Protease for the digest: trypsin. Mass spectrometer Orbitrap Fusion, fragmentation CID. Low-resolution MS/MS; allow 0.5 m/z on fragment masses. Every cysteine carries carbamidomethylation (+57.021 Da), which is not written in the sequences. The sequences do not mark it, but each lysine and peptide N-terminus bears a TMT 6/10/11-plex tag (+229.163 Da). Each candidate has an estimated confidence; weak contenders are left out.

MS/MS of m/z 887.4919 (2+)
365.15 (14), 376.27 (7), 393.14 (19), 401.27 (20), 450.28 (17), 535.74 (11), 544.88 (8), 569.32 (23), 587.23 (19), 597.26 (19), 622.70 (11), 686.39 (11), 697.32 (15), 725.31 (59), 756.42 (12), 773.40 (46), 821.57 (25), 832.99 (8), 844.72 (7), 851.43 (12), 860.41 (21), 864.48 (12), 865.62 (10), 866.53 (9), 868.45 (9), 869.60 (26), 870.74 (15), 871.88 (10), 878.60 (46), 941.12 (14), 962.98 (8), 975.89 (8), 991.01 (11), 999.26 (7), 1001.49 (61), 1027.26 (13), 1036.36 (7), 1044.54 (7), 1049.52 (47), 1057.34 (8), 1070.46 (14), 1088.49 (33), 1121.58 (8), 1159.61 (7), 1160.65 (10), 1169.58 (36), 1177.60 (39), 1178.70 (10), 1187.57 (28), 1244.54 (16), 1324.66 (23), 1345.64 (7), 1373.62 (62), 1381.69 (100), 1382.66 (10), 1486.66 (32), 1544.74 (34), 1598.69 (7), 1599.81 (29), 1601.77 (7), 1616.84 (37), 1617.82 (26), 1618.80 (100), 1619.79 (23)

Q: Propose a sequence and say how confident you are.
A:
1. YGFQYISVGELLR (near certain)

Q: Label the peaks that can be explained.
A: y12 at 1381.69 | b10 at 1373.62 | b6 at 1001.49 | b4 at 725.31 | y9 at 1049.52 | y7 at 773.40 | prec-H2O 2+ at 878.60 | y10 at 1177.60 | b8-H2O at 1169.58 | b7 at 1088.49 | b11 at 1486.66 | b12 at 1599.81 | b8 at 1187.57 | y11 at 1324.66 | a3 or y5-H2O at 569.32 | a5 at 860.41 | y3 at 401.27 | y5 at 587.23 | b1 at 393.14 | b3 at 597.26 | b2 at 450.28 | b9 at 1244.54 | a4 at 697.32 | b7-H2O at 1070.46 | a1 at 365.15 | y7-NH3 at 756.42 | y6 at 686.39 | y10 isotope at 1178.70 | y12 isotope at 1382.66 | y10-NH3 at 1160.65 | y8-H2O at 868.45 | a10 at 1345.64